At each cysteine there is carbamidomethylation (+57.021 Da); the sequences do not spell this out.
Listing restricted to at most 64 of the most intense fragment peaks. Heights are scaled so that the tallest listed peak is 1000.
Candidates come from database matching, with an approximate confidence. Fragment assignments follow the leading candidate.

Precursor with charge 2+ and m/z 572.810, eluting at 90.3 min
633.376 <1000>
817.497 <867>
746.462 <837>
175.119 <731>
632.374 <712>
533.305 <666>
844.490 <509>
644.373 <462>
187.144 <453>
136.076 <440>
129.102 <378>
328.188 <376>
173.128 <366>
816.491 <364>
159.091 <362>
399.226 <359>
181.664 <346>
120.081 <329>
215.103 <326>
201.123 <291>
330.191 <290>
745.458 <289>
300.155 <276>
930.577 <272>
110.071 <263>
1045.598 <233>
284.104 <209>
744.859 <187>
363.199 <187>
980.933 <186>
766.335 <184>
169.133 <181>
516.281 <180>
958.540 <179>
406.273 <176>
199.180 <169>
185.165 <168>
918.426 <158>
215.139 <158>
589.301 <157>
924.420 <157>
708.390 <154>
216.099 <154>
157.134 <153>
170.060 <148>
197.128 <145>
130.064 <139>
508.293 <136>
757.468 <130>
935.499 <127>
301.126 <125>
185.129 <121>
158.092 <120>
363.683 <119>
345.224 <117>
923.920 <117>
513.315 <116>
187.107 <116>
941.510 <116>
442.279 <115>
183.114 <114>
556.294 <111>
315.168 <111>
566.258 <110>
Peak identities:
y_1-NH3	158.092
immonium W	159.091
y_1	175.119
b_2-NH3	284.104
b_2	301.126
y_3	345.224
y_6	644.373
y_7	757.468
y_8	844.490
y_9-NH3	941.510
y_9	958.540
Putative IDs:
- WNSIAEVIGR: 99%
Mods: none | Formula: C51H81N15O15 | Calculated monoisotopic mass: 1143.6037 Da | Share of listed intensity explained: 18% | Bond coverage: 6 of 9 | Protein: Conserved protein (Rv3311, O53362) | Position in protein: 157-166 | Species: Mycobacterium tuberculosis | Residues whose order the peaks leave open: A5-V7, I8-G9
Further peaks fit a co-eluting peptide: VDIAIVGLSTR/2 at m/z 572.34, with b_2 215.103, b_3 328.188, y_3 363.199, b_4 399.226, y_5 533.305, y_6 632.374, y_7 745.458, y_8 816.491

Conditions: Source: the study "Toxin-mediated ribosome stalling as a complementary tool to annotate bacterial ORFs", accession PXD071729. Origin (species): Mycobacterium tuberculosis H37Rv. Digest: trypsin. Spectrometer: Orbitrap Eclipse.